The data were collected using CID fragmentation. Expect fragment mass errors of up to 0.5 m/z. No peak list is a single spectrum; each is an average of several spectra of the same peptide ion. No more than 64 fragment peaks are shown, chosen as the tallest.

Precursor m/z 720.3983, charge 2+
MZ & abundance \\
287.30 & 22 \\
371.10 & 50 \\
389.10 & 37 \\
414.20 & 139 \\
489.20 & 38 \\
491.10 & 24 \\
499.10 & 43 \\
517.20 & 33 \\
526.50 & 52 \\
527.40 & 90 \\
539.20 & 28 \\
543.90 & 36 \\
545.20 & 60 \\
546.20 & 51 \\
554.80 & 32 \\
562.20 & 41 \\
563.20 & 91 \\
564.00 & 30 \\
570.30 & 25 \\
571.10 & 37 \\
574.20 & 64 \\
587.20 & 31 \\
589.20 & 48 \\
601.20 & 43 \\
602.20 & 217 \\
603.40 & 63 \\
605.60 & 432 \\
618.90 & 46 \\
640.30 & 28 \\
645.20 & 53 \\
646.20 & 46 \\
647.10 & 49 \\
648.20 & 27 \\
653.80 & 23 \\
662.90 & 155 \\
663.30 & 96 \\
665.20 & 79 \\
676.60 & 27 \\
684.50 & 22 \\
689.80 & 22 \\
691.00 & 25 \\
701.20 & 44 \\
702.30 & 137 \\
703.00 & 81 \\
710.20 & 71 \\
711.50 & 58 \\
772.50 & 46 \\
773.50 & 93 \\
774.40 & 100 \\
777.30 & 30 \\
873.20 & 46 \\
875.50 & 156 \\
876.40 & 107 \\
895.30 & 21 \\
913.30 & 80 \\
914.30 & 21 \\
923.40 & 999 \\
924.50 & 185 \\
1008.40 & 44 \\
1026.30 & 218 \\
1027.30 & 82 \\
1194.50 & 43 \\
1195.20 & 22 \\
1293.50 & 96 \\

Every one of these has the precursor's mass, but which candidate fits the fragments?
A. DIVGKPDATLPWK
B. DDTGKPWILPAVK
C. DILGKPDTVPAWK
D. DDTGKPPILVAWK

Option B. Matches among the b and y ions: 4 for A, 16 for B, 7 for C and 11 for D.

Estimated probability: 0.99
Peak labels: 923.40 (y8) | 605.60 (y11^2) | 1026.30 (b9) | 924.50 (y8 13C) | 662.90 (y12^2) | 414.20 (y4) | 1293.50 (b12) | 527.40 (y5) | 1027.30 (b9 13C) | 913.30 (b8) | 371.10 (b4-H2O) | 1008.40 (b9-H2O) | 499.10 (b5-H2O) | 1194.50 (b11) | 489.20 (a5) | 389.10 (b4) | 517.20 (b5) | 554.80 (y10^2) | 640.30 (y6) | 895.30 (b8-H2O) | 914.30 (b8 13C)